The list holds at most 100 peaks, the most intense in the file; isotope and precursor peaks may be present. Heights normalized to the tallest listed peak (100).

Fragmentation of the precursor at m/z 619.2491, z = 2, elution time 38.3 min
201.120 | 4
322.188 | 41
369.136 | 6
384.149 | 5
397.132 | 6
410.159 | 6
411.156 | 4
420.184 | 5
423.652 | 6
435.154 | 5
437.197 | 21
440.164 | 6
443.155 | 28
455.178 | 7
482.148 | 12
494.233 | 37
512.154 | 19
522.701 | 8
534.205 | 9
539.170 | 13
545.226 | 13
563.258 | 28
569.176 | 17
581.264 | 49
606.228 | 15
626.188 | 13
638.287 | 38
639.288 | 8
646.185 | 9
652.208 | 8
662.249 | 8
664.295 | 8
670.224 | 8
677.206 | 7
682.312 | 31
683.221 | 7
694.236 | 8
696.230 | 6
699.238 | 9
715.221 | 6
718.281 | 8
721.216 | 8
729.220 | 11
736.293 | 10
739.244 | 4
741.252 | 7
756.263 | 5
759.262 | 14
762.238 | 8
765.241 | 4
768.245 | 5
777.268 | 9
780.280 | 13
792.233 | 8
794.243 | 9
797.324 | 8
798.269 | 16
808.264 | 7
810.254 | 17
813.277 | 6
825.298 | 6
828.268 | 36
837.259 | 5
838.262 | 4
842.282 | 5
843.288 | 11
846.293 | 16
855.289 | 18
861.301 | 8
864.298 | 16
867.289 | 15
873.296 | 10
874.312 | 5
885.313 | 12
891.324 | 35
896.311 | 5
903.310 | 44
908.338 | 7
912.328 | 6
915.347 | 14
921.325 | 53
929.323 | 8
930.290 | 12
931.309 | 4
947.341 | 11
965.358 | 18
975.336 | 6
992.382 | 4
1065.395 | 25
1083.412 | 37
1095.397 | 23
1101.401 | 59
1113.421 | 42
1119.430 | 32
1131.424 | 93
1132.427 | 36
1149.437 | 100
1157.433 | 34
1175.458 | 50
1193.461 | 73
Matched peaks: y(2) +FR = 322.188; y(4) +GD = 494.233; y(5) +S = 581.264; y(6) +T = 682.312; y(7)^2+ +D[Cation:Al] = 411.156; y(8) +S = 908.338; y(3)-NH3 = 420.184; y(5)-H2O = 563.258; y(6)-H2O = 664.295; a(2) = 201.120
Hits:
1. DITSDTSGDFR plus an aluminium ion in place of three protons (+23.958 Da), site not determined | uncertain

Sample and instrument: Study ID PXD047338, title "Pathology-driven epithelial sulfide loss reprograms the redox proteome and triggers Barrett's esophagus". The biological material was derived from Homo sapiens. Recorded for this sample: material: esophageal biopsy. Digestion of the proteins employed trypsin. What were the spectra measured on? timsTOF Pro 2.